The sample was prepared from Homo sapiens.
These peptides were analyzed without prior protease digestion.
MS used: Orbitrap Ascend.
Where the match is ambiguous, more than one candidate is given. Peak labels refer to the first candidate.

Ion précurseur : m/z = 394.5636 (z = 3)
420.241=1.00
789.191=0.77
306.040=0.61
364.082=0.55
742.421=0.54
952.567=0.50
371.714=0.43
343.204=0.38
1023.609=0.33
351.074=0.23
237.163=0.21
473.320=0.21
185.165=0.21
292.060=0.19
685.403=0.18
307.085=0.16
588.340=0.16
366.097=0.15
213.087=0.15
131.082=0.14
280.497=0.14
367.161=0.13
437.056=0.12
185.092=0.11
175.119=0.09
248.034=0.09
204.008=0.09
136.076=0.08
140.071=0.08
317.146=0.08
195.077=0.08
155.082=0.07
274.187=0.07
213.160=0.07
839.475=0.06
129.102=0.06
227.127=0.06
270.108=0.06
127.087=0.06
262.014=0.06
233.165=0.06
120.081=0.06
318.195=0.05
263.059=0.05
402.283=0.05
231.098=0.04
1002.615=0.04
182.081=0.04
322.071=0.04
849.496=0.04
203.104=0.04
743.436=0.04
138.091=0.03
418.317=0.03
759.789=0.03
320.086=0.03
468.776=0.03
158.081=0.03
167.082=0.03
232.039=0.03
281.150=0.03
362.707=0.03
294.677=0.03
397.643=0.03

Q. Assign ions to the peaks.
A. 175.119 y1 +R; 742.421 y6; 371.714 y6^2; 839.475 y7 +P; 420.241 y7^2; 952.567 y8 +L; 318.195 y8^3; 1023.609 y9 +A; 343.204 b4; 362.707 y6-H2O^2; 131.082 a2

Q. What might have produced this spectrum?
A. {"GTALPAPDRKR": "90%"}